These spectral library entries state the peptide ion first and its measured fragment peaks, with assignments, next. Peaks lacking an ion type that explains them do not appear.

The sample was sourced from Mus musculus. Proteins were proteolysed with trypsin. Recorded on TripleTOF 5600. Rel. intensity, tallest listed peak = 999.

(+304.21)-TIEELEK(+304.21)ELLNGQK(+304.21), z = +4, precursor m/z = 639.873
102.055  133 = imm. E
406.266  291 = b1
451.321  462 = y1
501.335  76 = b2-H2O
519.341  280 = b2
544.330  97 = y7-H2O++
562.352  243 = y2-NH3
630.371  106 = b3-H2O
636.394  369 = y3
648.390  460 = b3
691.392  212 = internal EK(+304.21)E
726.431  257 = b7++
733.419  109 = y4-NH3
749.439  121 = a4
777.435  999 = b4
804.473  157 = internal ELEK(+304.21)
890.532  157 = y10++
1019.563  127 = b6
1580.890  598 = b8
1693.988  272 = b9
Conf.: 0.99

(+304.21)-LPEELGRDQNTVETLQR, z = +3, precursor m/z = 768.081
158.092  86 = y1-NH3
175.122  510 = y1
286.155  141 = y2-NH3
305.213  167 = cleaved tag
390.302  81 = a1
418.292  533 = b1
469.232  81 = internal PEEL
500.290  83 = y4-NH3
517.311  249 = y4
644.387  66 = b3
646.353  177 = y5
745.413  81 = y6
765.391  64 = y13++
821.406  64 = y14-NH3++
846.475  119 = y7
894.450  71 = y15++
934.455  70 = y16-NH3++
1071.542  70 = y9-NH3
1088.574  264 = y9
1185.570  59 = y10-H2O
1203.612  70 = y10
1399.705  81 = y12-NH3
1557.839  93 = b11
1658.845  119 = y14
1884.958  999 = y16
Conf.: 0.99

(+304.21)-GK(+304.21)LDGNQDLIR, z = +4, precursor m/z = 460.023
112.086  53 = imm. R-NH3
158.092  191 = y1-NH3
172.071  53 = internal GN
173.055  43 = internal DG
175.118  999 = y1
199.179  142 = internal LI-CO
201.122  124 = internal LD-CO
227.175  59 = internal LI
229.116  138 = internal LD
244.093  61 = internal QD
271.176  270 = y2-NH3
288.203  683 = y2
305.211  273 = cleaved tag
357.175  43 = internal QDL
362.230  684 = b1
383.272  45 = y3-H2O
401.287  853 = y3
454.311  88 = b3++
511.823  122 = b4++
516.312  586 = y4
626.357  109 = y5-H2O
627.344  225 = y5-NH3
644.378  192 = y5
718.434  101 = internal K(+304.21)LDG
758.412  55 = y6
766.531  422 = a2
775.454  42 = b9++
794.526  738 = b2
798.414  113 = y7-NH3
815.432  122 = y7
879.619  105 = a3
913.438  123 = y8-NH3
930.467  99 = y8
1079.659  89 = b5
1193.699  50 = b6
Conf.: 0.99